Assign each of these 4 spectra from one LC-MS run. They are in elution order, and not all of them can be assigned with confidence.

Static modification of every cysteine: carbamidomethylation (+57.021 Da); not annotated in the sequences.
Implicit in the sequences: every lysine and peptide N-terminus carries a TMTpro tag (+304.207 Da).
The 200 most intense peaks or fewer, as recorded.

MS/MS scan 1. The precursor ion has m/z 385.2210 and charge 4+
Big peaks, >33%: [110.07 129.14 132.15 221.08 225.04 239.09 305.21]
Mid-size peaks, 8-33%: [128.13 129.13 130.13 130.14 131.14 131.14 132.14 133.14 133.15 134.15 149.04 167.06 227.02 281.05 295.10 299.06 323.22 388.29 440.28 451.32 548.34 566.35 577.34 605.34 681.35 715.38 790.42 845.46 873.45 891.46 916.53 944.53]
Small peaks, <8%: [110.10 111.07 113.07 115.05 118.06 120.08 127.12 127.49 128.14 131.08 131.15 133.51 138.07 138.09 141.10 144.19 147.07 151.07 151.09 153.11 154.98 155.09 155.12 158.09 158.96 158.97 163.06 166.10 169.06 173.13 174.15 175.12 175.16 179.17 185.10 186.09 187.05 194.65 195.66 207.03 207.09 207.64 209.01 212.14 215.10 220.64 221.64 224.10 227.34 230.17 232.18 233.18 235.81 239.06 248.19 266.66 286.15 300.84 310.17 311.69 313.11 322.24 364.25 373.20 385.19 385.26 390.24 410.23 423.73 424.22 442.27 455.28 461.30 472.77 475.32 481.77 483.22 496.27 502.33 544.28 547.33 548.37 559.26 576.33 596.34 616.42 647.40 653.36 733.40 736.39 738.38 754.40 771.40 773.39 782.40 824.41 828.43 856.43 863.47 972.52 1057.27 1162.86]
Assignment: HYQGTVD(-h2o)K
How sure: low
Could also be: HYQGT(-h2o)VDK - very low
Ion assignments (first sequence):
110.07: imm(H)
129.14: reporter
132.15: reporter
305.21: whole tag
130.13: reporter
605.34: b_2
873.45: b_5-H2O
548.34: y_2
577.34: a_2
129.13: reporter
132.14: reporter
131.14: reporter
133.15: reporter
128.13: reporter
131.14: reporter
130.14: reporter
133.14: reporter
134.15: reporter
451.32: y_1
790.42: b_4
715.38: b_3-H2O
891.46: b_5
733.40: b_3
863.47: a_5
773.39: b_4-NH3
647.40: y_3
111.07: imm(H)+i
442.27: b_1
127.12: reporter
972.52: b_6-H2O
131.15: reporter
128.14: reporter
544.28: b_7²⁺
221.64: b_1²⁺

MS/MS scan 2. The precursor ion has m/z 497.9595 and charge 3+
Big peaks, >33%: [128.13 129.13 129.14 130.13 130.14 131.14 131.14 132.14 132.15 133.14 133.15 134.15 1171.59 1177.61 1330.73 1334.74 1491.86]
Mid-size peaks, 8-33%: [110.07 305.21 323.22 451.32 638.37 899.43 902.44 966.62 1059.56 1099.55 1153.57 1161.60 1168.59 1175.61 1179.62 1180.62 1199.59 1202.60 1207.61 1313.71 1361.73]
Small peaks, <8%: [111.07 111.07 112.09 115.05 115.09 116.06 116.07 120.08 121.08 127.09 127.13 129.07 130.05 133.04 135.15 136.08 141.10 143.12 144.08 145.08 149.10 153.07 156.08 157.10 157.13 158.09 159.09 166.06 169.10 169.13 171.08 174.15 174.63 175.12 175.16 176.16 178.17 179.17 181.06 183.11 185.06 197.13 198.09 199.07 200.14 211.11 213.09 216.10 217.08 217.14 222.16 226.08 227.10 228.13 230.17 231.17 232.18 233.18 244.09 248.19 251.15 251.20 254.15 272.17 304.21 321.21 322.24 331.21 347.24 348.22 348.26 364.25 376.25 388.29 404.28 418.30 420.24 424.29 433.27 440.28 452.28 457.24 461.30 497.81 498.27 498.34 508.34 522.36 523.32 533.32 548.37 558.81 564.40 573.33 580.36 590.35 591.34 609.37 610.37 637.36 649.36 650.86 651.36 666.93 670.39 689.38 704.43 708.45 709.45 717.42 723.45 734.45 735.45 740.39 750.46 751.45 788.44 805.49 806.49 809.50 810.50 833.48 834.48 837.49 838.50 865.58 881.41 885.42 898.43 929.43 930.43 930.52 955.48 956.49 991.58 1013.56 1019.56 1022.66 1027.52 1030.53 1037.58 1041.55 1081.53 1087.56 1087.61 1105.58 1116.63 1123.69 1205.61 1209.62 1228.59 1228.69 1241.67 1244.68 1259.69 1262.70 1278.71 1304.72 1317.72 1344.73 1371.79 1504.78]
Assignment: ASQLVSEK with a sodium ion in place of a proton (+21.982 Da) (unlocalised)
How sure: very low
Ion assignments:
129.13: reporter
131.14: reporter
128.13: reporter
130.14: reporter
132.15: reporter
129.14: reporter
133.14: reporter
130.13: reporter
134.15: reporter
131.14: reporter
132.14: reporter
133.15: reporter
1491.86: precursor
451.32: y_1
305.21: whole tag
376.25: b_1
348.26: a_1
704.43: b_4
1041.55: b_7
591.34: b_3
788.44: y_4
127.13: reporter
1116.63: y_7
1013.56: a_7
573.33: b_3-H2O
689.38: y_3
558.81: y_7²⁺
135.15: reporter

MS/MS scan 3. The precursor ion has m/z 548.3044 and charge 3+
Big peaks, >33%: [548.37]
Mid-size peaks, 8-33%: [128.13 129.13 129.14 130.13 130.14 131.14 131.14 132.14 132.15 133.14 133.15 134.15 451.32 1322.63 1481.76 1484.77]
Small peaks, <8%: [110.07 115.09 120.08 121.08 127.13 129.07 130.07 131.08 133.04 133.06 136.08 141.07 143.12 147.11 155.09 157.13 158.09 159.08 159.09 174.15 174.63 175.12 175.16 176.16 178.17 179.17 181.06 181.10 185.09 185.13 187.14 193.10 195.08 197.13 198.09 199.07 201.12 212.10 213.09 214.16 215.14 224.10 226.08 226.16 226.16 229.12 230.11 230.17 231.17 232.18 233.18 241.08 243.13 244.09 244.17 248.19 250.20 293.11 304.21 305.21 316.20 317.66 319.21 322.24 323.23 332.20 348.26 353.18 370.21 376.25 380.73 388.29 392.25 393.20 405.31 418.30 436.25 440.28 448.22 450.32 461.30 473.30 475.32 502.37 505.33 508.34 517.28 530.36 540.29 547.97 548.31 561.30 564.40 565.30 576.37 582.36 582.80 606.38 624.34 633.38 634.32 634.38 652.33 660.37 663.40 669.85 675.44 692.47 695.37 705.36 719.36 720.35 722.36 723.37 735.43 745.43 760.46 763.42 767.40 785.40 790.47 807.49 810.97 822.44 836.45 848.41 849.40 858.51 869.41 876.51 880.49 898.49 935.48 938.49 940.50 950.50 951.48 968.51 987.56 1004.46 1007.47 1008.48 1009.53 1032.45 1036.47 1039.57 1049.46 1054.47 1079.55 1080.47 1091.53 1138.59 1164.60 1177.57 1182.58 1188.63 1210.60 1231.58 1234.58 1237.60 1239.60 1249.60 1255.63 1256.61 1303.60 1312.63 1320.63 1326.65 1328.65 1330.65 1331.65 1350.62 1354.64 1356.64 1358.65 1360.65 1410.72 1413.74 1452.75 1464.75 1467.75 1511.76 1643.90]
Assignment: unknown

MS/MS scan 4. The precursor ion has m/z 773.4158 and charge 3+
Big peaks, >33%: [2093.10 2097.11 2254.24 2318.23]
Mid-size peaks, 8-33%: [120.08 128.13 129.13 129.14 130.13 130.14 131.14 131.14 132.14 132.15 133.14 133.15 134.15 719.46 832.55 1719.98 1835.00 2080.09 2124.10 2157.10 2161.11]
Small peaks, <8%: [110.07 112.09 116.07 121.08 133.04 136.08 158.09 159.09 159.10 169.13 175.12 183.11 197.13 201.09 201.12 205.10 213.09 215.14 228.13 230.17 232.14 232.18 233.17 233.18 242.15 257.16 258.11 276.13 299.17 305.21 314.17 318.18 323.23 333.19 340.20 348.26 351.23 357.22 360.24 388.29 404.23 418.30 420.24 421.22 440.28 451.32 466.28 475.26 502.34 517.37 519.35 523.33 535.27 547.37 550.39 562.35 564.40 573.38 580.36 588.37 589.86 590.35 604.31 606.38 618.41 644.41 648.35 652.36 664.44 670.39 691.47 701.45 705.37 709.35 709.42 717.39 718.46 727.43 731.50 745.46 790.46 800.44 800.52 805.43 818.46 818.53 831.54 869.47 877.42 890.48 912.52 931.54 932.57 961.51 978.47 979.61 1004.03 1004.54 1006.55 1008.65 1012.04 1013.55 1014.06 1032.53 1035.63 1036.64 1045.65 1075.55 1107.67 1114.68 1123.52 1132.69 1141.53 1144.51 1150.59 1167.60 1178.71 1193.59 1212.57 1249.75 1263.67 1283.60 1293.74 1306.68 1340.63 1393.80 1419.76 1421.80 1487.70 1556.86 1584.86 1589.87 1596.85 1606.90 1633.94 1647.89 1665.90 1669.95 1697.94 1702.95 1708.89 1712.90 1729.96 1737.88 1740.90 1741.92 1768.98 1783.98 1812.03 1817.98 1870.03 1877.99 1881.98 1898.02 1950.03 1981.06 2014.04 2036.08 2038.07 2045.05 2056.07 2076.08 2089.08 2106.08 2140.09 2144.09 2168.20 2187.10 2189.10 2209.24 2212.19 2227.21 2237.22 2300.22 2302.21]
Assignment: no confident match

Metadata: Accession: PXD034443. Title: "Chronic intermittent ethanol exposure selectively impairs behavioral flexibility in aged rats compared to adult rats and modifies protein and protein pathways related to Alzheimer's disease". In terms of species, the sample is from Rattus norvegicus. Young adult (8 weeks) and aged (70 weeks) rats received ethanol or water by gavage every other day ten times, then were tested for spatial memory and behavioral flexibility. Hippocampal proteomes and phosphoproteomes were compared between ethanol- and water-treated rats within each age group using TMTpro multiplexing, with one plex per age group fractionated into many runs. Conditions of this sample: material: hippocampus; time: aged (70 weeks old at start); tmt mix: ethanol gavage and water gavage rats; fraction: 4. The proteins underwent trypsin digestion. Instrument: Q Exactive HF.